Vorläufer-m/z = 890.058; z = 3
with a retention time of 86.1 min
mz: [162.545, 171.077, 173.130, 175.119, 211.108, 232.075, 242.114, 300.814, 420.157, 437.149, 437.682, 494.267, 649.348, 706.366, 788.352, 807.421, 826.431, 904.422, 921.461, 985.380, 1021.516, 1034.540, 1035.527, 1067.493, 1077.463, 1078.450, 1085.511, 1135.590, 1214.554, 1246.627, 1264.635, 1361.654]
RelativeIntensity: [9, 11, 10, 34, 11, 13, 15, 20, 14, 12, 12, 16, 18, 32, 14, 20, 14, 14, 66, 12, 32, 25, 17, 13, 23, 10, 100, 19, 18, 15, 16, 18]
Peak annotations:
175.12 y1
211.11 b2-NH3
649.35 y5
706.37 y6
807.42 y7
921.46 y8
985.38 b7
1034.54 y9
1135.59 y10
1246.63 y11-H2O
1264.64 y11
Proposed peptides:
1. VQHC[Carbamidomethyl]HYC[Carbamidomethyl]SGSGMETINTGPFVMR	0.90
Molecular formula: C111H170N34O35S4
Calculated monoisotopic mass: 2667.1451 Da
Matched intensity: 40%
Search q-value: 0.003
Protein: DnaJ homolog subfamily A member 3, mitochondrial (Dnaja3, A6K4R9)
Organism: Rattus norvegicus
Precursor neutral mass: 2667.152 Da
Residues whose order the peaks leave open: V1-C7, S8-M12, P19-M22

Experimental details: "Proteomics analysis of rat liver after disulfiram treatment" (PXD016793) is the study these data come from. Sample from Rattus norvegicus. Conditions of this sample: strain: Sprague-Dawley; material: liver; treatment: disulfiram; dose: 100 mg/kg body weight; medium: standard diet; time: 12 weeks. Proteolysis: trypsin. MS/MS on Q Exactive, fragmentation by HCD.